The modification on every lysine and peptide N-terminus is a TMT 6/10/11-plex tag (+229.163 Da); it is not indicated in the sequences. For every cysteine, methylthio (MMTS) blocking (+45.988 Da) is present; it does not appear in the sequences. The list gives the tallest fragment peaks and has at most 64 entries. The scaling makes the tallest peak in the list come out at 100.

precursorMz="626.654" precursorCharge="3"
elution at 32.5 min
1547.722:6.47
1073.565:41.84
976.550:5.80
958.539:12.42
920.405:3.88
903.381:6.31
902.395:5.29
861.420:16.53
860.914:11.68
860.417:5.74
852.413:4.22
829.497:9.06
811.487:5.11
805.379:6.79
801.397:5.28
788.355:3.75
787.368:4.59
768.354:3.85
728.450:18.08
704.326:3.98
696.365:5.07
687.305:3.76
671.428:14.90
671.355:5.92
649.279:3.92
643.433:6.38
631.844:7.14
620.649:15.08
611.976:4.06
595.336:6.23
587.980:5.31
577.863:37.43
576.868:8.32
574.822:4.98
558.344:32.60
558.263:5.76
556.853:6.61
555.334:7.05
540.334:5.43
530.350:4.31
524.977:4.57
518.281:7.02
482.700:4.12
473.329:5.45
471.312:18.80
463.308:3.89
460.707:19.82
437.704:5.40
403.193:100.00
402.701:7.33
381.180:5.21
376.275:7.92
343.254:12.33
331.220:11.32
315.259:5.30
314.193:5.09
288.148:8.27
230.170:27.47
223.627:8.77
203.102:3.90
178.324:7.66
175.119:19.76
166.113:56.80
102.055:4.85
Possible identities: none found
Precursor neutral mass: 1876.940 Da

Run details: Organism(s): Mus musculus. Recorded for this sample: strain: C57BL/6J; material: quadriceps muscle; extract: TiO2 phosphopeptide enrichment (acetyl-lysine flow-through); sex: male; mixed groups: young, aged, aged + Corylin, pooled reference. Protease used: trypsin. The measurements were made on Orbitrap Fusion Lumos.